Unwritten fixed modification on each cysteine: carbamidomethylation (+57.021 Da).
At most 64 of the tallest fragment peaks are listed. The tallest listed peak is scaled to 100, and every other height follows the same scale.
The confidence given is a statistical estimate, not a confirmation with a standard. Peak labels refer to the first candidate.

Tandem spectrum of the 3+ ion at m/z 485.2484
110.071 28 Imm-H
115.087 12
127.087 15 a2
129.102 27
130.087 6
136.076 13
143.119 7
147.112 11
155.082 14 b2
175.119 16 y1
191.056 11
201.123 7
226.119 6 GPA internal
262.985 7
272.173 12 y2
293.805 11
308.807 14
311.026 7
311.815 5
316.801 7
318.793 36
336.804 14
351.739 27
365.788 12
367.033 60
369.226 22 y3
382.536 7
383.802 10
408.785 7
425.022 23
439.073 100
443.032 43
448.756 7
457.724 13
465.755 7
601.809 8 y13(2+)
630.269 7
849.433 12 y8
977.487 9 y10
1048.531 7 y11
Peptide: PGPGPAGAGASHQPPR
How sure: secure
PTMs: none
Error: +0.8 ppm
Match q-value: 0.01
Organism: Oryctolagus cuniculus
Measured neutral mass: 1452.723 Da
Order taken from the database: P1-G2, G4-P5, G7-A8, G9-Q13

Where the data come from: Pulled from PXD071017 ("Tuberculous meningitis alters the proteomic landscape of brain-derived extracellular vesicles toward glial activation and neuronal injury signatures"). Taxon: Oryctolagus cuniculus. Experimental condition: material: brain-derived extracellular vesicles. The sample was digested using trypsin. Acquired on Orbitrap Exploris 240.